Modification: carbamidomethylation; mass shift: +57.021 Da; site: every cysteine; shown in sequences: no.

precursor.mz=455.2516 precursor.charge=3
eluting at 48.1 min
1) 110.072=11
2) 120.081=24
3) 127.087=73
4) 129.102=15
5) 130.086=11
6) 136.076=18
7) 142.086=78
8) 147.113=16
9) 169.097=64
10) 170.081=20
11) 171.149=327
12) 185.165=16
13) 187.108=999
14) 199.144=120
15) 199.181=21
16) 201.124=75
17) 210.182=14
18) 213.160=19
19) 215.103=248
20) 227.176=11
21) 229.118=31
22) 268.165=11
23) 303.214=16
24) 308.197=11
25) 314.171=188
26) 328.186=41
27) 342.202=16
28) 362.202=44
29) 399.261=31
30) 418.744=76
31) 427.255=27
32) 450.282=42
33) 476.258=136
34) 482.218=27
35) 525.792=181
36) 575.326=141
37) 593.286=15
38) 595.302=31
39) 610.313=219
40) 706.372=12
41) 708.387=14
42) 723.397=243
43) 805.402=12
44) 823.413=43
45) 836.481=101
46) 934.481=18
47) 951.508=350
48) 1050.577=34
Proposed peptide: DVVVDIICFRK
Conf.: 99%
Also possible: n/a
Molecular formula: C61H102N16O17S | Monoisotopic mass: 1362.7330 Da | Share of listed intensity explained: 88% | Protein match: 2-oxoglutarate dehydrogenase E1 component (odhA, Q59106)
Labelled peaks: 187.108 -> a2 | 951.508 -> y7 | 171.149 -> int VV-CO | 215.103 -> b2 | 723.397 -> y5 | 610.313 -> y4 | 314.171 -> b3 | 525.792 -> y8²⁺ | 575.326 -> y9²⁺ | 476.258 -> y7²⁺ | 199.144 -> int VV | 836.481 -> y6 | 418.744 -> y6²⁺ | 201.124 -> int DI-CO | 362.202 -> y5²⁺ | 450.282 -> y3 | 328.186 -> int VDI | 1050.577 -> y8 | 229.118 -> int DI | 427.255 -> int VVDI | 120.081 -> F immonium | 199.181 -> int II-CO | 934.481 -> y7-NH3 | 147.113 -> y1 | 303.214 -> y2 | 342.202 -> int DII | 593.286 -> y4-NH3 | 129.102 -> y1-H2O | 706.372 -> y5-NH3 | 227.176 -> int II | 130.086 -> y1-NH3

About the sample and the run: The sample under study is from Cupriavidus necator H16. enzyme=trypsin. Mass spectrometer Q Exactive HF, fragmentation HCD.